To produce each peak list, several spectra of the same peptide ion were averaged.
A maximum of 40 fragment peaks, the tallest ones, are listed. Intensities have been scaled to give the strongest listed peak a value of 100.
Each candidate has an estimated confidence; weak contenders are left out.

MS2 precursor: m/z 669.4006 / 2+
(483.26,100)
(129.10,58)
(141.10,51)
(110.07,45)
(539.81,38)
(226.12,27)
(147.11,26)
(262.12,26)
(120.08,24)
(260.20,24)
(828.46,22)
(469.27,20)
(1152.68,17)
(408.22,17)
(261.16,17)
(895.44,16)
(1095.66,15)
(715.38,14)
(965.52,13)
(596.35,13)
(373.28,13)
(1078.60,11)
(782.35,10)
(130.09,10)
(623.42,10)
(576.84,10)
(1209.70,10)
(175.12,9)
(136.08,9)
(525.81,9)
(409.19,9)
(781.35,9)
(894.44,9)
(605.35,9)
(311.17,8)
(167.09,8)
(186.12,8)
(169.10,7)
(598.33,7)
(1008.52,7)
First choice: KGPFID[Carbamidomethyl]LHLLK - moderate; K[Carbamidomethyl]GPFIDLHLLK - very low
Positional isomers that this scan does not fully resolve.
From protein: Small ribosomal subunit protein uS19 (rpsS, P0A7U3)
Ions assigned (best match): {"147.11": "y1", "260.20": "y2", "373.28": "y3", "623.42": "y5", "1152.68": "y9", "576.84": "y9++", "1209.70": "y10", "605.35": "y10++", "186.12": "b2", "715.38": "b6", "828.46": "b7", "965.52": "b8", "483.26": "b8++", "1078.60": "b9", "539.81": "b9++", "596.35": "b10++", "129.10": "y1-H2O", "130.09": "y1-NH3", "169.10": "b2-NH3", "261.16": "internal-FI", "110.07": "imm(H)", "120.08": "imm(F)"}

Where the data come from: Sample from Escherichia coli. Frag. method: HCD.